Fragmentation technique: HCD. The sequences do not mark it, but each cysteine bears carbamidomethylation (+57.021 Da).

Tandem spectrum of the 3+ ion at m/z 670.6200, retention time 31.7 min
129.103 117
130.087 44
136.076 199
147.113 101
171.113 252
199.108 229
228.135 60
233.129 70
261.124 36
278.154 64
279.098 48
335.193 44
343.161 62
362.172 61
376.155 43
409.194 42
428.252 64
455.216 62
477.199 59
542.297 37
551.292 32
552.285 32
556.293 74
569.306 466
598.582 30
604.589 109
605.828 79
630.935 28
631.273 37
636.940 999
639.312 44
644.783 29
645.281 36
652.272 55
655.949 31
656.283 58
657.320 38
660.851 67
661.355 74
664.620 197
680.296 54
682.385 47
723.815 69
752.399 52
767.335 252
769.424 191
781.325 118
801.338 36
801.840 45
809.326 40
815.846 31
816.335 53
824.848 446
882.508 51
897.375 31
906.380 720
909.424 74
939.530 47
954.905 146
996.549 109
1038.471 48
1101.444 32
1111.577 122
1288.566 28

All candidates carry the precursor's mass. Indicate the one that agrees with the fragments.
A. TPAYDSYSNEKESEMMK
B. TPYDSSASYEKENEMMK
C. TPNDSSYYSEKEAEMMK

Option: B; peptide: TPYDSSASYEKENEMMK. The b and y ion matches total 7 for A, 21 for B and 7 for C.

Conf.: near certain, 99%
Peaks accounted for: {"636.940": "y16 3+", "906.380": "y15 2+", "824.848": "y14 2+", "767.335": "y13 2+", "171.113": "a2", "199.108": "b2", "136.076": "imm(Y)", "664.620": "prec-H2O 3+", "954.905": "y16 2+", "781.325": "y6", "129.103": "y1-H2O", "604.589": "y15 3+", "147.113": "y1", "909.424": "y7", "723.815": "y12 2+", "278.154": "y2", "455.216": "y7 2+", "362.172": "b3", "477.199": "b4", "680.296": "y11 2+", "816.335": "y14-NH3 2+", "1038.471": "y8", "279.098": "internal YD", "801.840": "b14 2+ isotope", "130.087": "y1-NH3", "376.155": "internal PYD", "409.194": "y3", "809.326": "b8", "261.124": "y2-NH3", "645.281": "y10 2+ isotope", "801.338": "b14 2+", "1101.444": "b10", "815.846": "y14-H2O 2+", "897.375": "y15-H2O 2+", "644.783": "y10 2+", "1288.566": "y10"}